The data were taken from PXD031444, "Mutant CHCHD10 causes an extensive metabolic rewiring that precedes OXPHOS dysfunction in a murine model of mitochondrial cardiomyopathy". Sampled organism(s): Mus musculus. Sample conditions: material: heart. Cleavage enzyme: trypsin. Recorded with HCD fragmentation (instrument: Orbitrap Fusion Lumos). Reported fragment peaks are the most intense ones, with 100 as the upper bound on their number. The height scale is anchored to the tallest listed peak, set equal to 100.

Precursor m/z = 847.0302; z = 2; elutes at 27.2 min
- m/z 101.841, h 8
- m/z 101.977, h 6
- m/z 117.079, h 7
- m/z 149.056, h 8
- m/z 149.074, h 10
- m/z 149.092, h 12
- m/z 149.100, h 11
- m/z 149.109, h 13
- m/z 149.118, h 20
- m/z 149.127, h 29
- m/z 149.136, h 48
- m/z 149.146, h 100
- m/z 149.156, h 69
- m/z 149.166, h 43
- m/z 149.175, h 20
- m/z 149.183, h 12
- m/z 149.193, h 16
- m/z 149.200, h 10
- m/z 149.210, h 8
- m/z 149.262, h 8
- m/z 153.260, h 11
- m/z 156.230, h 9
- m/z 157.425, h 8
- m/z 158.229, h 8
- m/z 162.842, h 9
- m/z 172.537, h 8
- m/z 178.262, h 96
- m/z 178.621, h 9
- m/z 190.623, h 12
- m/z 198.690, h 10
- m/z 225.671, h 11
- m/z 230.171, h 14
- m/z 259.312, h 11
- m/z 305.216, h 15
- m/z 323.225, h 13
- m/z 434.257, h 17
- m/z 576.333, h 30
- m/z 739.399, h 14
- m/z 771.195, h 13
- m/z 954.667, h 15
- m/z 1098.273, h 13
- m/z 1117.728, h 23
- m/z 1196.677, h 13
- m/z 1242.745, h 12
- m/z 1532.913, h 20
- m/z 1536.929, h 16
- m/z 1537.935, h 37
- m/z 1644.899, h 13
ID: [TMTpro]-EAAYAK[TMTpro]K[TMTpro], probability 0.90
Modified residues: a TMTpro tag on the N-terminus, a TMTpro tag on K6 and a TMTpro tag on K7; Theoretical neutral mass: 1692.0392 Da; Precursor mass error: +3.9 ppm; Intensity explained: 13%; Cleavages seen: 4 of 6; Protein match: Atypical kinase COQ8A, mitochondrial (Coq8a, Q60936)
Interpreted peaks:
  576.333 b3
  1117.728 y4
  434.257 b1
  305.216 tag ion
  954.667 y3
  739.399 b4
  1242.745 b6